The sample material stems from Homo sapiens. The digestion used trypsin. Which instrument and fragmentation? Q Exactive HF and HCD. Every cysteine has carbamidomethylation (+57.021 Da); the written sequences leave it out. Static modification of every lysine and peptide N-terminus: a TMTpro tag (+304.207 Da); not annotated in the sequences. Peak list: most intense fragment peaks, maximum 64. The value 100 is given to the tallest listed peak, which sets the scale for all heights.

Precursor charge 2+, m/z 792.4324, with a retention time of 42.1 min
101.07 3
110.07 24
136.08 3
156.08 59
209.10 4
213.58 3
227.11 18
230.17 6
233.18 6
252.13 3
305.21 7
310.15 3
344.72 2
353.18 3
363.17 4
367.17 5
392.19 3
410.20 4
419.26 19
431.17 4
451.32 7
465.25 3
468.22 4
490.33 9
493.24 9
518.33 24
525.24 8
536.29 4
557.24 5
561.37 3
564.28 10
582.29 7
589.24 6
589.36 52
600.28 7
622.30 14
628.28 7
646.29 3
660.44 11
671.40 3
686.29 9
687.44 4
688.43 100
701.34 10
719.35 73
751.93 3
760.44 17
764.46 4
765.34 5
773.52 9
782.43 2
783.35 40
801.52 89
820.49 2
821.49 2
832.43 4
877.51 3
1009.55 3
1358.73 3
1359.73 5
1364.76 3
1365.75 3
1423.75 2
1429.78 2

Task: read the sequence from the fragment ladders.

A precursor at m/z 792.4324 with charge 2+ means a neutral mass of 1582.850 Da.

y ions read from the C-terminal end; the starting point is water plus a proton (19.018):
y1 156.08: +137.06 = H
y2 227.11: +71.03 = A
y4 431.17: +204.06 = a gap consistent with G + M(+15.99)
y6 589.24: +158.07 = a gap consistent with A + S, or G + T
y7 686.29: +97.05 = P
y8 783.35: +97.06 = P
Delta (MH+ - last y): 800.51 = a stretch that the mass alone does not identify

b fragments, read from the N-terminus, starting with one proton (1.007):
b1 419.26: +418.25 = N with the terminal +304.21
b2 518.33: +99.07 = V
b3 589.36: +71.03 = A
b4 688.43: +99.07 = V
b5 801.52: +113.09 = L/I

Sequence with mass gaps: NVAVLPP{158.07}{204.06}AH. I and L are not distinguished.

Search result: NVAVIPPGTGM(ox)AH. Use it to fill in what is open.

158.07 = GT (calculated 158.069)
204.06 = GM(ox) (calculated 204.057)
The peptide's calculated mass is 1582.846 Da.

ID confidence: almost certain
Annotated peaks:
imm(H)	110.07
y1	156.08
y2-H2O	209.10
y2	227.11
int(PPG)	252.13
intact tag	305.21
y3-CH4SO	310.15
int(PPGT)	353.18
y4-CH4SO	367.17
int(PPGTG)	410.20
b1	419.26
y4	431.17
y5-CH4SO	468.22
a2	490.33
b2	518.33
y6-CH4SO	525.24
int(PPGTGM(ox))	557.24
a3	561.37
y6	589.24
b3	589.36
y7-CH4SO	622.30
a4	660.44
b4-NH3	671.40
y7	686.29
b4	688.43
y8-CH4SO	719.35
p-CH4SO^2+	760.44
y8-H2O	765.34
a5	773.52
y8	783.35
b5	801.52
y9-CH4SO	832.43